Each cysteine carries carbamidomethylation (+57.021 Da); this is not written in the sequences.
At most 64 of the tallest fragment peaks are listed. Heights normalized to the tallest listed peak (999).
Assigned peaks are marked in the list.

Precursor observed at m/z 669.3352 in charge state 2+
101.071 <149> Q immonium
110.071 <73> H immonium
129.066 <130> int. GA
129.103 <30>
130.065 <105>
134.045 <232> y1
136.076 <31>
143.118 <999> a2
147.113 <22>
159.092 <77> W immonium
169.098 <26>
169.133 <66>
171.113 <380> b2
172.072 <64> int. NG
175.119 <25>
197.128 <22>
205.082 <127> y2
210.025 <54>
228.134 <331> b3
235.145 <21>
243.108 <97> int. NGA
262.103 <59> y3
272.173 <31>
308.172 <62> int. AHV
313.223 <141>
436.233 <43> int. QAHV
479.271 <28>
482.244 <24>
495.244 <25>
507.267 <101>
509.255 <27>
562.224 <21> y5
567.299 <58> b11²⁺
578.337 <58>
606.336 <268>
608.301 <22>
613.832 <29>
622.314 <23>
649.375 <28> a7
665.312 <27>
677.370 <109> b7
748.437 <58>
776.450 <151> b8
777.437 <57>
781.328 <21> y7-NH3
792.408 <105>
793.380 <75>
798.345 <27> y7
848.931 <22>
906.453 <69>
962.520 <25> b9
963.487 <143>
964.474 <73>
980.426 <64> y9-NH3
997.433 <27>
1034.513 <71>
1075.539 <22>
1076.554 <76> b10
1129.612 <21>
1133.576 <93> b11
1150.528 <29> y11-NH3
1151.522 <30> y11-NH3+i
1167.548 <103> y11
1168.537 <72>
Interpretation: AVGLQAHVWNGAD
Assignment confidence: near certain
Modified residues: none; Chemical formula: C59H88N18O18; Precursor mass error: +2.6 ppm; Bonds covered: 9 of 12; Termini: one end was not made by the enzyme; Residues whose order the peaks leave open: A1-V2, L4-A6

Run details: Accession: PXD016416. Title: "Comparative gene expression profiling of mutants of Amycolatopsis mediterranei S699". Derived from Amycolatopsis mediterranei S699. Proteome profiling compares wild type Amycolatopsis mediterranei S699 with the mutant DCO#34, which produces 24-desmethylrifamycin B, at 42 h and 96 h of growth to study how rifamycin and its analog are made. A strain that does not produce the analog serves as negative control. Sample conditions: material: cells. Enzyme used for proteolysis: trypsin. The mass spectrometer used for acquisition was Q Exactive.